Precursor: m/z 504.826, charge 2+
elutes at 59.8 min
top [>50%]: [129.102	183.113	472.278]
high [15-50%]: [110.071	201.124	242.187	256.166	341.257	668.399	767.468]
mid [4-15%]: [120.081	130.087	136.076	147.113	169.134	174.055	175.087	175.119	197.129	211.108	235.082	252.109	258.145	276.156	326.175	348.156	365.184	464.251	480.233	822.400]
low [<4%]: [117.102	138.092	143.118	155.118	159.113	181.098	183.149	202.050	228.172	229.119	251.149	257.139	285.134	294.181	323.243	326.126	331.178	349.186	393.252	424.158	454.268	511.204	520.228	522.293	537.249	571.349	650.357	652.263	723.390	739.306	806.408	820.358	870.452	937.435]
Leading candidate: IKVPVPVEK (prob. 99%)
PTMs: none
Elemental formula: C48H85N11O12
Intensity explained: 52%
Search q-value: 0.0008
Order taken from the database: I1-K2, P6-V7
Explained peaks:
y1: 147.113
y2: 276.156
y4: 472.278
y5: 571.349
y6: 668.399
y7: 767.468
b2: 242.187
b3: 341.257
y1-H2O: 129.102
y1-NH3: 130.087
y2-H2O: 258.145
y4-H2O: 454.268
b3-H2O: 323.243
internal-PVP: 294.181
internal-PVE: 326.175
internal-VPVP: 393.252
internal-PVPVE: 522.293

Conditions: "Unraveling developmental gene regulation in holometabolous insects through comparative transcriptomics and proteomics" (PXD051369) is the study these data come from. The sample derives from Bombyx mori. Sample details: material: whole animal; time: egg, freshly laid (white); stage: egg. For digestion, trypsin was used. The measurements used Orbitrap Exploris 480 as the mass spectrometer and HCD for fragmentation.